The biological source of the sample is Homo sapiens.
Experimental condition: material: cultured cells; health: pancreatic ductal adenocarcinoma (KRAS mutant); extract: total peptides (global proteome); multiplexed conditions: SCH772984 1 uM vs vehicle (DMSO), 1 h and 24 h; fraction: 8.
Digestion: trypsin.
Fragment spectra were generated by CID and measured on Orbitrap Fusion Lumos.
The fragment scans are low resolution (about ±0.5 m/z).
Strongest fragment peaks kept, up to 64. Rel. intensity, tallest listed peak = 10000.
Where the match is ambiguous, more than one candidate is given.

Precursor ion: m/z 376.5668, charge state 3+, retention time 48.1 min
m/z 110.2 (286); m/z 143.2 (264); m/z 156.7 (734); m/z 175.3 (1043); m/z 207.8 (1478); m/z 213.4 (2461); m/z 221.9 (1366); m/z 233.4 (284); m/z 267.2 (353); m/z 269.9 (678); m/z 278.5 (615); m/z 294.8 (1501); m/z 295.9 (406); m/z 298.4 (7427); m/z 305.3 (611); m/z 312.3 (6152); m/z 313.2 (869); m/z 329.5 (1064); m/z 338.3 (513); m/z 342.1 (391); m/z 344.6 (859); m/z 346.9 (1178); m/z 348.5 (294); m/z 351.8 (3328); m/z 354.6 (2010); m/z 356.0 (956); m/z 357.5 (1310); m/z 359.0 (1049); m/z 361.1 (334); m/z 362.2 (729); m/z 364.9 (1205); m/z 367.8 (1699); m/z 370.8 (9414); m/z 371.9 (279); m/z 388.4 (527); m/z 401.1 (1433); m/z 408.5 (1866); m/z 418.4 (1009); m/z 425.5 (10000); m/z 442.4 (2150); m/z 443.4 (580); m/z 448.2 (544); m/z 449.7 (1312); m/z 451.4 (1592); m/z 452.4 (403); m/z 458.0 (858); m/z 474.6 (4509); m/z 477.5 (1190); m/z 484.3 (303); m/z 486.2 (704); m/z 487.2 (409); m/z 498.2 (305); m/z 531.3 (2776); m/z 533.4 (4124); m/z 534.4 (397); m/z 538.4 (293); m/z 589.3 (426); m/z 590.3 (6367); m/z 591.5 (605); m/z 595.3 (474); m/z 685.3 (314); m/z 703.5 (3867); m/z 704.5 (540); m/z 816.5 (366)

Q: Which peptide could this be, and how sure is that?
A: [+304.2071]-LDGLIHR 99%

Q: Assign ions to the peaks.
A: 175.3 = y1+ +R; 312.3 = y2+ +H; 425.5 = y3+ +I; 213.4 = y3++; 538.4 = y4+ +L; 269.9 = y4++; 595.3 = y5+ +G; 298.4 = y5++; 356.0 = y6++ +D; 418.4 = b1+ +[+304.2071]-L; 533.4 = b2+ +D; 590.3 = b3+ +G; 703.5 = b4+ +L; 816.5 = b5+ +I; 477.5 = b6++ +H; 346.9 = y6-H2O++; 370.8 = p-H2O+++; 110.2 = H immonium; 534.4 = b2+ M+1; 591.5 = b3+ M+1; 704.5 = b4+ M+1

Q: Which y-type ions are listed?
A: y1, y2, y3, y4, y5 and y6.

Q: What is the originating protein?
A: Integrator complex subunit 1 (INTS1, Q8N201), residues 1835 to 1841.

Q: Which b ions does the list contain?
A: b1, b2, b3, b4, b5 and b6.